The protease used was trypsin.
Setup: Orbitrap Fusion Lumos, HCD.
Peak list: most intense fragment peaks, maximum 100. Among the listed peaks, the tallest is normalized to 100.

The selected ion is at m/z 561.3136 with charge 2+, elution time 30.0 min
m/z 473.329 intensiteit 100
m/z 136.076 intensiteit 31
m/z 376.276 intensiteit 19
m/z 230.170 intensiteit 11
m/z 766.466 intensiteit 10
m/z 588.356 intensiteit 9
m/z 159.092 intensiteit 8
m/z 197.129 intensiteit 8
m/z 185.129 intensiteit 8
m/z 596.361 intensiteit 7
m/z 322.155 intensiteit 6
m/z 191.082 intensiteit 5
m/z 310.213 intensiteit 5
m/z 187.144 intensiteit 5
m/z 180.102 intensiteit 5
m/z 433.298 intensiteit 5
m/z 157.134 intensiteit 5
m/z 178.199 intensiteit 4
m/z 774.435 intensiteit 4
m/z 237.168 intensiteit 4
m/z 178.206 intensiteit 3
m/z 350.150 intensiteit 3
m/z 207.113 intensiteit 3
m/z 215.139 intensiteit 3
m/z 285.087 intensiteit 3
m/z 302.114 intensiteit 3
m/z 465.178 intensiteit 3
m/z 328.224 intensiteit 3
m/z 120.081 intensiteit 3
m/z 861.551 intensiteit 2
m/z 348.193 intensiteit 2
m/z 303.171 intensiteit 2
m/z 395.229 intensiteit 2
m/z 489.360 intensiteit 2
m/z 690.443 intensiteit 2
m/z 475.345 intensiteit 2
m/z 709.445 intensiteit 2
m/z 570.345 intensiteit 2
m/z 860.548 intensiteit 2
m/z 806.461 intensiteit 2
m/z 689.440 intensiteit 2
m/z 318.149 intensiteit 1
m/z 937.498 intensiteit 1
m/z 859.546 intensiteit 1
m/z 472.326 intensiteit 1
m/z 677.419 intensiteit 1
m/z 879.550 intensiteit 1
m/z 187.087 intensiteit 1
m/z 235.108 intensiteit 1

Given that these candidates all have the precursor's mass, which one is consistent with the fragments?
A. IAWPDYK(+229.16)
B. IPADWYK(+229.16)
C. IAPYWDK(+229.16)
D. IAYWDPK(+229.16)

D, namely IAYWDPK(+229.16). b and y ions matched to peaks: 3 for A, 1 for B, 3 for C and 7 for D.

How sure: almost certain
Fragment ions:
136.076 → imm Y
157.134 → a2
159.092 → imm W
185.129 → b2
207.113 → int AY-CO
230.170 → whole tag
235.108 → int AY
302.114 → int WD
322.155 → int YW-CO
348.193 → b3
350.150 → int YW
376.276 → y1
465.178 → int YWD
473.329 → y2
570.345 → y3-H2O
588.356 → y3
774.435 → y4
937.498 → y5